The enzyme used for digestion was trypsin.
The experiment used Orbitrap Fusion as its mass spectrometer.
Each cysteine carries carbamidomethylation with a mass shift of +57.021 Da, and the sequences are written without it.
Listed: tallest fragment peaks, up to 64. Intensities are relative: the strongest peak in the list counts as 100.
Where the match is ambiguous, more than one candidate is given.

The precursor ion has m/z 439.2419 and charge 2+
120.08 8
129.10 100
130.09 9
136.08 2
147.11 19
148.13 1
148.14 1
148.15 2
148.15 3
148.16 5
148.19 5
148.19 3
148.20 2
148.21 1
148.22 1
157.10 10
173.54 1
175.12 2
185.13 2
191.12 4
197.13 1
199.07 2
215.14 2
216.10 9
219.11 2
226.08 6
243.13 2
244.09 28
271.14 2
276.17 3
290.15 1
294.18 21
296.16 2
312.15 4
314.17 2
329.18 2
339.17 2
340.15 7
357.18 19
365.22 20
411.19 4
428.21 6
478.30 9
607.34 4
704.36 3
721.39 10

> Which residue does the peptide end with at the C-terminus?
Lysine (K)

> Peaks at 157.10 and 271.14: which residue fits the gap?
Peak-to-peak difference 114.04; matches asparagine (N), residue mass 114.04.

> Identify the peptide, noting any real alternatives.
* GVNEIAFK: 99%

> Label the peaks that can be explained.
a2+ (129.10), int(NE) (244.09), y2+ (294.18), y3+ (365.22), int(NEI) (357.18), y1+ (147.11), y6+ (721.39), b2+ (157.10), y1-NH3+ (130.09), y4+ (478.30), int(NE-CO) (216.10), Imm-F (120.08), int(NEIA) (428.21), int(NE-H2O) (226.08), int(AF-CO) (191.12), y5+ (607.34), y2-H2O+ (276.17), y6-NH3+ (704.36), int(EI-CO) (215.14), int(EIA-H2O) (296.16), int(IA) (185.13), int(NEI-H2O) (339.17), int(EI) (243.13), int(AF) (219.11), b3+ (271.14), int(EIA) (314.17)

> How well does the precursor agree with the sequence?
Calculated m/z 439.2425 implies an error of -1.4 ppm.